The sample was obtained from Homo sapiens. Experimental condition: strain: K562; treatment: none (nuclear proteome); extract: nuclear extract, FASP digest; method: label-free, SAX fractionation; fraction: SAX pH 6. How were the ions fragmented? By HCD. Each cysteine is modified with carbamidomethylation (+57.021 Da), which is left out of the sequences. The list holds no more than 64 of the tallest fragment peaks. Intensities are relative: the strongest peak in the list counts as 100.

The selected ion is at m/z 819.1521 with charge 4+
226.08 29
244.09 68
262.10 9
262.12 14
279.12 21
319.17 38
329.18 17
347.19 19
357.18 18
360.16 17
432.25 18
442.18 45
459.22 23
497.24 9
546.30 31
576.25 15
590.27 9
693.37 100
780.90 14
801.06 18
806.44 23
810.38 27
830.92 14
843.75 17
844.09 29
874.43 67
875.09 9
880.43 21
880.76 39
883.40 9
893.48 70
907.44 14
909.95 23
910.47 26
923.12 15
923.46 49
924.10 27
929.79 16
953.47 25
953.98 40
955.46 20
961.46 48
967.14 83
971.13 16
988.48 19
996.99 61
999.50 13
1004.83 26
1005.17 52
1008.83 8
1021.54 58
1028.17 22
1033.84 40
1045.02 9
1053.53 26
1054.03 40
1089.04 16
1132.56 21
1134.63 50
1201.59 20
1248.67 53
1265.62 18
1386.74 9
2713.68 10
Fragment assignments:
- 319.17: y3
- 432.25: y4
- 546.30: y5
- 693.37: y6
- 347.19: y6^2
- 806.44: y7
- 893.48: y8
- 1021.54: y9
- 1134.63: y10
- 1248.67: y11
- 830.92: y15^2
- 874.43: y16^2
- 909.95: y17^2
- 953.47: y18^2
- 996.99: y19^2
- 1053.53: y20^2
- 1089.04: y21^2
- 1132.56: y22^2
- 801.06: y23^3
- 843.75: y25^3
- 967.14: y28^3
- 262.10: b3
- 1004.83: b30^3
- 1033.84: b31^3
- 988.48: y19-NH3^2
- 1045.02: y20-NH3^2
- 244.09: b3-H2O
- 357.18: b4-H2O
- 576.25: b12-NH3^2
- 329.18: internal LQS
- 844.09: y25^3 isotope
- 953.98: y18^2 isotope
- 1005.17: b30^3 isotope
- 1054.03: y20^2 isotope
Peptide: SSSLNQQGAHSALSSASTSSHNLQSIFNIGSR (confident, 99%)
Formula: C134H217N45O51 | Monoisotopic mass: 3272.5770 Da | Mass error: +0.7 ppm | Matched intensity: 66% | Bond coverage: 23 of 31 | From protein: Matrin-3 (MATR3, P43243) | Position in protein: 61-92 | Protein's organism: Homo sapiens | Neutral mass: 3272.579 Da | Order not fixed by the main ion series: N5-Q7, G8-A9, T18-H21